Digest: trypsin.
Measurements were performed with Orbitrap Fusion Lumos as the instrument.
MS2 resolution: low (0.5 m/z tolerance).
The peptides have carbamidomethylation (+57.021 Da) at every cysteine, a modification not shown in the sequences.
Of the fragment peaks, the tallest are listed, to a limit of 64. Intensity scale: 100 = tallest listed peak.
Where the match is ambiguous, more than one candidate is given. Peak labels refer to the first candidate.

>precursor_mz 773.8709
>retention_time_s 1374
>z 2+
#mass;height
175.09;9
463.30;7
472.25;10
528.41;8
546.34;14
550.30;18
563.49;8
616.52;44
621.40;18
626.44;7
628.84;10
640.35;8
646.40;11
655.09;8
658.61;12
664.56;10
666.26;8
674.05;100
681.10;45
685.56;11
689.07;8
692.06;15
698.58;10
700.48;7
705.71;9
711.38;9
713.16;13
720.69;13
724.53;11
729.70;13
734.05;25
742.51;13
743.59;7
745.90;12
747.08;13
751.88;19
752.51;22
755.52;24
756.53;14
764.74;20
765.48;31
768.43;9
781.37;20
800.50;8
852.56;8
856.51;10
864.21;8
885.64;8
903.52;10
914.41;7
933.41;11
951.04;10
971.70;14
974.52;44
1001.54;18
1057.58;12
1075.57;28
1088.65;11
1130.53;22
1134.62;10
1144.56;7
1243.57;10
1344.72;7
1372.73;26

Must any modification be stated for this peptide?
Modifications to report: none.

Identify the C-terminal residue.
R, that is, arginine.

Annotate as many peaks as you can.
{"674.05": "y11 2+", "974.52": "y8", "616.52": "y10 2+", "1075.57": "y9", "1372.73": "b12", "1130.53": "b10", "764.74": "precursor-H2O 2+", "1001.54": "b9", "546.34": "y4", "1057.58": "y9-H2O", "472.25": "b4", "1243.57": "b11", "175.09": "y1", "528.41": "y4-H2O", "1344.72": "a12"}

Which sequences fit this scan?
AEDRTPTTEEIER
Confidence: 99%